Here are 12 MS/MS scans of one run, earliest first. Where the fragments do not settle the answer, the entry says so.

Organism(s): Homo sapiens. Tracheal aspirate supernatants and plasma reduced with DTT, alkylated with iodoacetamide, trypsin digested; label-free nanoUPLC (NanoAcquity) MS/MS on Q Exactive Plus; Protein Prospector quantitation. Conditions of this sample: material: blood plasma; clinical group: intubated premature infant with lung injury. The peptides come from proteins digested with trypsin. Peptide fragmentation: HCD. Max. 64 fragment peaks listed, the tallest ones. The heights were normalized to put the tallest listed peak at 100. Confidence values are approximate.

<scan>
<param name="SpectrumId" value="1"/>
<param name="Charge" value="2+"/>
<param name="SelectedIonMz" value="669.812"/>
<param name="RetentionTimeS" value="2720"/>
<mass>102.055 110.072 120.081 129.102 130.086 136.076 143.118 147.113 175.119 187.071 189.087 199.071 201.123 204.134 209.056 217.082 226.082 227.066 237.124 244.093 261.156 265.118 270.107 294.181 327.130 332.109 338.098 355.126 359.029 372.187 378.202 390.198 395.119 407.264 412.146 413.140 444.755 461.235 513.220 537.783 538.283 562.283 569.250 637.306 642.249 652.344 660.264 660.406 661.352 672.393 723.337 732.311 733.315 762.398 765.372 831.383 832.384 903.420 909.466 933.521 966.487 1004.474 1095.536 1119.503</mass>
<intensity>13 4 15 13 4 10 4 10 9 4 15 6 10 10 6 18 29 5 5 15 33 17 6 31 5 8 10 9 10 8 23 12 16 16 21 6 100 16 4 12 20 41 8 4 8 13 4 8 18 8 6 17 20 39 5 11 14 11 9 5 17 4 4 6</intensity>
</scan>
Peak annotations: 147.11 -> y1, 204.13 -> y2, 390.20 -> y3, 461.24 -> y4, 562.28 -> y5, 661.35 -> y6, 762.40 -> y7, 909.47 -> y8, 966.49 -> y9, 1095.54 -> y10, 244.09 -> b2, 129.10 -> y1-H2O, 130.09 -> y1-NH3, 372.19 -> y3-H2O, 226.08 -> b2-H2O, 227.07 -> b2-NH3, 355.13 -> b3-H2O, 412.15 -> b4-H2O, 660.26 -> b6-H2O, 102.06 -> a1, 120.08 -> Imm-F
Best candidate: ENEGFTVTAE[Carbamidomethyl]GK
Probability: 0.70
Other contenders: another sequence or form 0.30
Observed mass: 1337.609 Da

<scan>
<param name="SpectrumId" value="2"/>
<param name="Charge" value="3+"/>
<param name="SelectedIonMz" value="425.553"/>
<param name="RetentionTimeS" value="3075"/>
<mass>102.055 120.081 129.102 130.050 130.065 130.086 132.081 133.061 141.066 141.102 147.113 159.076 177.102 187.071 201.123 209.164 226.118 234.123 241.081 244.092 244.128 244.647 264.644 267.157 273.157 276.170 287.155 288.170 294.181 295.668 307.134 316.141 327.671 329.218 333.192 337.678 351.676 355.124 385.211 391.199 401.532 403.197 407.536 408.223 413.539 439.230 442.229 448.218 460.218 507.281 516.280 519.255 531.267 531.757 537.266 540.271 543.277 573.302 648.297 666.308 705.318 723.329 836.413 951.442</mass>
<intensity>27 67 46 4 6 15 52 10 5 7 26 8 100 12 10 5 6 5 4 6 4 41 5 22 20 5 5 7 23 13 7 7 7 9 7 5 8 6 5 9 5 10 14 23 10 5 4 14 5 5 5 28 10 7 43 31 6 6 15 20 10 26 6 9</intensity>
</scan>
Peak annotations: no assignments
Best candidate: unidentified
Observed mass: 1273.637 Da

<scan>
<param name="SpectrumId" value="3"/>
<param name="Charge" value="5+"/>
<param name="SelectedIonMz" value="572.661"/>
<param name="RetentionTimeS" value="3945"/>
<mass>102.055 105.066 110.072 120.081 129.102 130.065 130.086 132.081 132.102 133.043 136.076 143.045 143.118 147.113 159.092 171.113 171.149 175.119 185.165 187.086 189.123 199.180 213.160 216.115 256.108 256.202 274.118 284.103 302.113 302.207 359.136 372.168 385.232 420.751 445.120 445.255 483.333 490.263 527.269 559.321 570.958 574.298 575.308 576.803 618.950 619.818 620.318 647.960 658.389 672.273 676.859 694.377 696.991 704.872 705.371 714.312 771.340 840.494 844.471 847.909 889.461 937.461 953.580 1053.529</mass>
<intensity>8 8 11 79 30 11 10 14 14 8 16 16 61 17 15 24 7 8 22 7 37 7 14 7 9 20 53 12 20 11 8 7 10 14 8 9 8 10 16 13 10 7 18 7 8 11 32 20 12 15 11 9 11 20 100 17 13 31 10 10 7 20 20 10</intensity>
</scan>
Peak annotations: 147.11 -> y1, 847.91 -> y14++, 618.95 -> y15+++, 647.96 -> y16+++, 696.99 -> y17+++, 372.17 -> b2, 672.27 -> b5, 771.34 -> b6, 129.10 -> y1-H2O, 130.09 -> y1-NH3, 216.12 -> a1, 102.06 -> Imm-E, 110.07 -> Imm-H, 120.08 -> Imm-F, 133.04 -> Imm-C(cam), 136.08 -> Imm-Y, 159.09 -> Imm-W
Best candidate: [Carbamidomethyl]-WQEGNVFSC[Carbamidomethyl]SVMHEALHNHYTQK
Probability: 0.40
Other contenders: another sequence or form 0.60
Observed mass: 2858.269 Da

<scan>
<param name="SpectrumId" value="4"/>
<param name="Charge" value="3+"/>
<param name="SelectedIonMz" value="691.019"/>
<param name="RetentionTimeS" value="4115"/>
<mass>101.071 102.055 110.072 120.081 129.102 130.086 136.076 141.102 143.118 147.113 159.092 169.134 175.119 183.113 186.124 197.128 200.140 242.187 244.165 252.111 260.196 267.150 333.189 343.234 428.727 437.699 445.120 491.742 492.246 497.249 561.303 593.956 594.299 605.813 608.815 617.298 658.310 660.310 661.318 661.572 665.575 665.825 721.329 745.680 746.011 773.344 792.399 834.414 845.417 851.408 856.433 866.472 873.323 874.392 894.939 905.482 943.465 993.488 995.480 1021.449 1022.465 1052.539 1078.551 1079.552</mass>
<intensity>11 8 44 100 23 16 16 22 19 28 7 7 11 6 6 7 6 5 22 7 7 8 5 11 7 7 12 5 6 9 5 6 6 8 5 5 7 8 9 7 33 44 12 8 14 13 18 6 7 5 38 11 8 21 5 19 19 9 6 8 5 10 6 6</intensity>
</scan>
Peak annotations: 175.12 -> y1, 660.31 -> y5, 856.43 -> y7, 428.73 -> y7++, 993.49 -> y8, 497.25 -> y8++, 845.42 -> y14++, 894.94 -> y15++, 943.47 -> y16++, 1078.55 -> b9, 183.11 -> b3-NH3++, 834.41 -> b14-NH3++, 110.07 -> Imm-H, 120.08 -> Imm-F, 136.08 -> Imm-Y, 1079.55 -> b9 isotope
Best candidate: K[Carbamidomethyl]PVAFSDYIHPVC[Carbamidomethyl]LPDR
Probability: 0.20
Other contenders: [Carbamidomethyl]-KPVAFSDYIHPVC[Carbamidomethyl]LPDR 0.15; another sequence or form 0.65
Observed mass: 2070.035 Da

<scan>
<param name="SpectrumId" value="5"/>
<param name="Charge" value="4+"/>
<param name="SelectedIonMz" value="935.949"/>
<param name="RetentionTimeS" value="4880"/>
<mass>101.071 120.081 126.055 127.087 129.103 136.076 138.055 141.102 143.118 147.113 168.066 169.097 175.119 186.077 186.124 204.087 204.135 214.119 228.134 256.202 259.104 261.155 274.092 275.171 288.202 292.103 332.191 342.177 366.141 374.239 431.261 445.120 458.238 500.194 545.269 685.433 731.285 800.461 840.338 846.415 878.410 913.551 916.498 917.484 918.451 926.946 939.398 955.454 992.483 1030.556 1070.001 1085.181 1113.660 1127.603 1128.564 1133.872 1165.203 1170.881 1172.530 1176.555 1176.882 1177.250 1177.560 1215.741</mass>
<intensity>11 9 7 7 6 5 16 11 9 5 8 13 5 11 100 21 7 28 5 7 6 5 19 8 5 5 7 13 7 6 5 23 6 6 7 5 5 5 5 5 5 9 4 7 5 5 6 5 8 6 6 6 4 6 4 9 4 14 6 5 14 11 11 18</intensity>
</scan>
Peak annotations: 147.11 -> y1, 204.14 -> y2, 275.17 -> y3, 374.24 -> y4, 916.50 -> y10, 955.45 -> y17++, 1070.00 -> y19++, 992.48 -> y27+++, 1133.87 -> y30+++, 1176.56 -> y31+++, 214.12 -> b2, 342.18 -> b3, 129.10 -> y1-H2O, 186.12 -> a2, 228.13 -> internal-VAG, 101.07 -> Imm-Q, 120.08 -> Imm-F, 136.08 -> Imm-Y, 1176.88 -> y31+++ isotope
Best candidate: NVQFNYPHTSVTDVTQNNFH[Carbamidomethyl]NYFGGSEIVVAGK
Probability: 0.15
Other contenders: NVQFNYPH[Carbamidomethyl]TSVTDVTQNNFHNYFGGSEIVVAGK 0.10; another sequence or form 0.75
Observed mass: 3739.767 Da

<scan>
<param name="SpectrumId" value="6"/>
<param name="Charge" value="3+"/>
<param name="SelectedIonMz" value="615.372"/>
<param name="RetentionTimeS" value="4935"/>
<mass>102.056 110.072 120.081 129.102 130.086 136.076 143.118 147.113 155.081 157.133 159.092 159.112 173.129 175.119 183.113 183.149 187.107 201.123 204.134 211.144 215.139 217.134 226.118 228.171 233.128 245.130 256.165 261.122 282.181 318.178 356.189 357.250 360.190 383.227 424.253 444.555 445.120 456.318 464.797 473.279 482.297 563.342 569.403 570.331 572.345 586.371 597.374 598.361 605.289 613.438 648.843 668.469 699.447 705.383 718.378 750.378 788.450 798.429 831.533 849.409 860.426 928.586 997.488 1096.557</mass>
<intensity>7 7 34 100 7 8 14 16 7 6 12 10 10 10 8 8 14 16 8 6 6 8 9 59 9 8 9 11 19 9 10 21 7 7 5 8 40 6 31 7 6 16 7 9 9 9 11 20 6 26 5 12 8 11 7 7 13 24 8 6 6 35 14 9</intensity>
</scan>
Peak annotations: 175.12 -> y1, 586.37 -> y5, 699.45 -> y6, 563.34 -> b4, 788.45 -> b7, 110.07 -> Imm-H, 120.08 -> Imm-F
Best candidate: RH[Carbamidomethyl]LVPGAPFLLQALVR
Probability: 0.30
Other contenders: [Carbamidomethyl]-RHLVPGAPFLLQALVR 0.05; another sequence or form 0.65
Observed mass: 1843.094 Da

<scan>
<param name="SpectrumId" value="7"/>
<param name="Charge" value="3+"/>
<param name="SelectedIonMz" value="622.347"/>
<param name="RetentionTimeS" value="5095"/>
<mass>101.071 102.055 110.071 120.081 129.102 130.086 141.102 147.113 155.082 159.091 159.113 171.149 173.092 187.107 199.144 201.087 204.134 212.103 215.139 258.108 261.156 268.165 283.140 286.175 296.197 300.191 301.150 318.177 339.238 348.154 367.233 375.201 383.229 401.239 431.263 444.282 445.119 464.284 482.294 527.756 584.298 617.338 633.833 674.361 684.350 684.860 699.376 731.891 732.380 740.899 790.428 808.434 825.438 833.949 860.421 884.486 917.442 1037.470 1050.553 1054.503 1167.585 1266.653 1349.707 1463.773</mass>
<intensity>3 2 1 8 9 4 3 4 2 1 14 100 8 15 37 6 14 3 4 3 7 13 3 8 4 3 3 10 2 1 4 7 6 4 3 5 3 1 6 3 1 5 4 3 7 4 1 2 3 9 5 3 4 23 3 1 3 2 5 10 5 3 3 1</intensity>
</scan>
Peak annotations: 147.11 -> y1, 204.13 -> y2, 318.18 -> y3, 431.26 -> y4, 617.34 -> y5, 860.42 -> y7, 1054.50 -> y8, 527.76 -> y8++, 1167.59 -> y9, 584.30 -> y9++, 1266.65 -> y10, 633.83 -> y10++, 684.35 -> y11++, 740.90 -> y12++, 790.43 -> y13++, 833.95 -> y14++, 199.14 -> b2, 286.18 -> b3, 129.10 -> y1-H2O, 130.09 -> y1-NH3, 187.11 -> y2-NH3, 301.15 -> y3-NH3, 1037.47 -> y8-NH3, 1349.71 -> y11-H2O, 1463.77 -> y12-NH3, 731.89 -> y12-H2O++, 825.44 -> y14-NH3++, 268.17 -> b3-H2O, 367.23 -> b4-H2O, 171.15 -> a2, 215.14 -> internal-LT, 300.19 -> internal-SVL, 401.24 -> internal-SVLT, 101.07 -> Imm-Q, 110.07 -> Imm-H, 159.09 -> Imm-W
Best candidate: VVSVLTVLH[Carbamidomethyl]QDWLNGK
Probability: 0.55
Other contenders: VVSVLTVLHQD[Carbamidomethyl]WLNGK 0.15; another sequence or form 0.30
Observed mass: 1864.019 Da

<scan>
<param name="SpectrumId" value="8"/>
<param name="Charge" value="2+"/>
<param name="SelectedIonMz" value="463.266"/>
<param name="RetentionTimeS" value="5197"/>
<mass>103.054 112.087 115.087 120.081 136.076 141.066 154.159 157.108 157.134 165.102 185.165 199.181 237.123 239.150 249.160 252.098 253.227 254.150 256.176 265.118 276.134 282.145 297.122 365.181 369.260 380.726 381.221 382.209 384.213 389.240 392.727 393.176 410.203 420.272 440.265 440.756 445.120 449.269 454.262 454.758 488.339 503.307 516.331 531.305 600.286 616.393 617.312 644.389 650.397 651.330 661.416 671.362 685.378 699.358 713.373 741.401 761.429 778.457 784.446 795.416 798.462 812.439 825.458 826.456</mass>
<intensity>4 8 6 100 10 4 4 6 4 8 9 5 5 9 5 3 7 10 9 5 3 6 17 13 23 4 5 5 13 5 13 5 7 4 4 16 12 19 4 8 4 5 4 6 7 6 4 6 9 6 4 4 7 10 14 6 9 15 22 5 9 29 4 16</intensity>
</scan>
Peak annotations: no assignments
Best candidate: not identified
Observed mass: 924.517 Da

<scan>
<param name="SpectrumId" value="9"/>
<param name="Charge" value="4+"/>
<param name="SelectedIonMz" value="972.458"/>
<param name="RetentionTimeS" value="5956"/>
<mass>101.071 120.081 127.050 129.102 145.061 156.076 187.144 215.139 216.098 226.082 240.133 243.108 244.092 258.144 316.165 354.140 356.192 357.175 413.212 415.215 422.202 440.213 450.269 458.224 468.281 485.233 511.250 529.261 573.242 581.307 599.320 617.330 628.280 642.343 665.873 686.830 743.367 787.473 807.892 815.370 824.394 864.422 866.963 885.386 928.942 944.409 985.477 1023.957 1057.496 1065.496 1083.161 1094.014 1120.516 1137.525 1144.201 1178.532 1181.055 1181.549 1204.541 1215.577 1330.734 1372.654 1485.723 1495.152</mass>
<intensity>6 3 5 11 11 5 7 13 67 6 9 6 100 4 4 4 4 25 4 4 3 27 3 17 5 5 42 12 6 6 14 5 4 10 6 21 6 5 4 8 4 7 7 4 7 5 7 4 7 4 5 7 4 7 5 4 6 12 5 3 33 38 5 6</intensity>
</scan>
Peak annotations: 413.21 -> y3, 573.24 -> y4, 815.37 -> y6, 944.41 -> y7, 1057.50 -> y8, 1372.65 -> y11, 686.83 -> y11++, 1485.72 -> y12, 743.37 -> y12++, 864.42 -> y14++, 928.94 -> y15++, 985.48 -> y16++, 1065.50 -> y17++, 1094.01 -> y18++, 1181.06 -> y20++, 244.09 -> b2, 357.18 -> b3, 458.22 -> b4, 529.26 -> b5, 642.34 -> b6, 129.10 -> y1-H2O, 258.14 -> y2-H2O, 226.08 -> b2-H2O, 440.21 -> b4-H2O, 511.25 -> b5-H2O, 145.06 -> a1, 216.10 -> a2, 187.14 -> internal-LT-CO, 215.14 -> internal-LT, 243.11 -> internal-NQ, 316.17 -> internal-PAF, 356.19 -> internal-NQL, 415.22 -> internal-TAIE, 468.28 -> internal-IEKP, 485.23 -> internal-LENQ, 101.07 -> Imm-Q, 120.08 -> Imm-F, 1181.55 -> y20++ isotope
Best candidate: [Carbamidomethyl]-DALTAIEKPTGDEQSSGC[Carbamidomethyl]LENQLPAFLEELC[Carbamidomethyl]HEK
Probability: 0.75
Other contenders: another sequence or form 0.25
Observed mass: 3885.803 Da

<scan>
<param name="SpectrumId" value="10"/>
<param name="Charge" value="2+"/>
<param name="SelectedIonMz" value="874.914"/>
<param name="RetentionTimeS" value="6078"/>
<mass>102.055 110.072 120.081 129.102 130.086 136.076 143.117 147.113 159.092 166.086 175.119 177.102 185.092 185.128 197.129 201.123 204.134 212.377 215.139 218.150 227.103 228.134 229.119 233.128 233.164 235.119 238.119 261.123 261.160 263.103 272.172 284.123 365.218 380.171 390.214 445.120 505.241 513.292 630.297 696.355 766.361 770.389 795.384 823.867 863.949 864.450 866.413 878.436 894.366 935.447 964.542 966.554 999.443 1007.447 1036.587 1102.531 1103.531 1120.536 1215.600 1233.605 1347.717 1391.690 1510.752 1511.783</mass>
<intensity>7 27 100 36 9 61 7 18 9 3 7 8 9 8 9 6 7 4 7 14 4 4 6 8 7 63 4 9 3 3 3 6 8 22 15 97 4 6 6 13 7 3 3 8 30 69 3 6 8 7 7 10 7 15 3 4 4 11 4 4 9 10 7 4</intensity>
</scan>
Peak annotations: no assignments
Best candidate: no peptide assigned
Observed mass: 1747.813 Da

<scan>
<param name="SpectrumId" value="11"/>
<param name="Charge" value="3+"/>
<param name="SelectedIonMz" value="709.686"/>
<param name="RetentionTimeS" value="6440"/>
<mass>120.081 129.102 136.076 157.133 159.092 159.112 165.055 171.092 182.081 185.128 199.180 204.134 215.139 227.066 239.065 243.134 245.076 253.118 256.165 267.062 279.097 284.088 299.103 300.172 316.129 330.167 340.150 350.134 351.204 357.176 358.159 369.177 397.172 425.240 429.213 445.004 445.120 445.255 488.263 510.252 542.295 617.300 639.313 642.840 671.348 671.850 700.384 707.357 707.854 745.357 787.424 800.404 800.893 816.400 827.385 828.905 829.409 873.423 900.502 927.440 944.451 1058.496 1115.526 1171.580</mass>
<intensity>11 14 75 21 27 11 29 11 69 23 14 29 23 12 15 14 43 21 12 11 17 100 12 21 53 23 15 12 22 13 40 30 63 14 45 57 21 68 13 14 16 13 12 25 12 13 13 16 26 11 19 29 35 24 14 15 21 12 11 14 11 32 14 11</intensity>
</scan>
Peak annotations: 204.13 -> y2, 351.20 -> y3, 488.26 -> y4, 617.30 -> y5, 745.36 -> y6, 816.40 -> y7, 944.45 -> y8, 1058.50 -> y9, 1171.58 -> y10, 642.84 -> y11++, 828.91 -> y13++, 245.08 -> b2, 358.16 -> b3, 129.10 -> y1-H2O, 927.44 -> y8-NH3, 227.07 -> b2-H2O, 340.15 -> b3-H2O, 639.31 -> b5-H2O, 330.17 -> a3, 120.08 -> Imm-F, 159.09 -> Imm-W, 829.41 -> y13++ isotope
Best candidate: EDLIWE[Carbamidomethyl]LLNQAQEHFGK
Probability: 0.60
Other contenders: another sequence or form 0.40
Observed mass: 2126.036 Da

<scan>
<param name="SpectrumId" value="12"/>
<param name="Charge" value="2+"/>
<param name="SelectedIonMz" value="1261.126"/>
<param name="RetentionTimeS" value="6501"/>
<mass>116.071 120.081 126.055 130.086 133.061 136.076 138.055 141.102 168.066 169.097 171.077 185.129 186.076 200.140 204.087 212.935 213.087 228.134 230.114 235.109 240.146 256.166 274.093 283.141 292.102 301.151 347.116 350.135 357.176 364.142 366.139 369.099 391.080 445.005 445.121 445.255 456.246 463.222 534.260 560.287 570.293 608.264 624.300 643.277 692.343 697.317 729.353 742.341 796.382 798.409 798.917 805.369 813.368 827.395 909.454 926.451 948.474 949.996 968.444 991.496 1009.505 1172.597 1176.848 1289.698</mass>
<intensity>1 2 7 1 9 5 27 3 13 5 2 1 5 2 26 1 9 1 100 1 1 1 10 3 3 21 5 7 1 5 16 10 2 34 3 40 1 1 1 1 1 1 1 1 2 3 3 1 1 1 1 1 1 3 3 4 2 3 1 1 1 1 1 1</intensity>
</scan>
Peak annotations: 133.06 -> y1, 230.11 -> y2, 301.15 -> y3, 185.13 -> b2, 256.17 -> b3, 570.29 -> b6, 827.40 -> b9, 926.45 -> b10, 213.09 -> y2-NH3, 283.14 -> y3-H2O, 624.30 -> b7-NH3, 1009.51 -> b11-H2O, 350.14 -> internal-YDA, 357.18 -> internal-ADAV, 463.22 -> internal-DAYL, 136.08 -> Imm-Y
Best candidate: AIAANEADAVTLDAGLVYDAYLAPN
Probability: 0.90
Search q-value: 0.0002
From protein: Serotransferrin (TF, P02787)
Observed mass: 2520.237 Da